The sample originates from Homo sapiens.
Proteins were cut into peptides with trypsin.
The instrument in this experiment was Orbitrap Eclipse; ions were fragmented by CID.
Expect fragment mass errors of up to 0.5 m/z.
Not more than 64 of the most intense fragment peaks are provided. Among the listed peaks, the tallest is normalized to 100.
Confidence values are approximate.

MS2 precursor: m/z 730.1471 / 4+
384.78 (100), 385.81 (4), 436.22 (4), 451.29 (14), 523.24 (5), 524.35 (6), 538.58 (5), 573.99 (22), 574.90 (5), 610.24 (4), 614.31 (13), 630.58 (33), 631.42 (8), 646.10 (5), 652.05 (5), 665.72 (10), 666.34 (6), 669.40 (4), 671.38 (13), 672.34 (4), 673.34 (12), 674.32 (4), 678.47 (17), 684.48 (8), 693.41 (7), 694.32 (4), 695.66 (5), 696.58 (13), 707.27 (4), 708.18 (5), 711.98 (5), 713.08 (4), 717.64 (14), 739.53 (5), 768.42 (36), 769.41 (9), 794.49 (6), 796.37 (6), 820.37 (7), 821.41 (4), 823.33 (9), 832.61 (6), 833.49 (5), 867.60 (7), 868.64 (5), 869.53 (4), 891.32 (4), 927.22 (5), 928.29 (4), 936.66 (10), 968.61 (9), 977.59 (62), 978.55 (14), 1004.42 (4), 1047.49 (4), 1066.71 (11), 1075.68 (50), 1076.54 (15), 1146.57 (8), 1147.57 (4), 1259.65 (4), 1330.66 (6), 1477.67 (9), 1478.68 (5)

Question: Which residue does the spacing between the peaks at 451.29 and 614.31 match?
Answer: A gap of 163.02 fits tyrosine (Y), residue mass 163.06.

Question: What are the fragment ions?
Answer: 384.78: y4²⁺; 451.29: y1; 573.99: b7²⁺; 614.31: y2; 630.58: b8²⁺; 671.38: y3; 739.53: b10²⁺; 768.42: y4; 769.41: y4 iso1; 794.49: y11²⁺; 820.37: b4; 821.41: b4 iso1; 867.60: y5; 868.64: y5 iso1; 968.61: b14-H2O²⁺; 977.59: b14²⁺; 1047.49: b6; 1066.71: b16-H2O²⁺; 1075.68: b16²⁺; 1146.57: b7; 1147.57: b7 iso1; 1259.65: b8; 1330.66: b9; 1477.67: b10; 1478.68: b10 iso1

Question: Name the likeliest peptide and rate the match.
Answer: (tmtpro)-WLDTQVVLAM(ox)PYDTPVPGYK(tmtpro)
P(correct): 99%

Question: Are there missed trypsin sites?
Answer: No site was missed.

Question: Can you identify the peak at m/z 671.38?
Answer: m/z: 671.38 | Ion: y3 | Description: the last 3 residues (GYK), charge 1+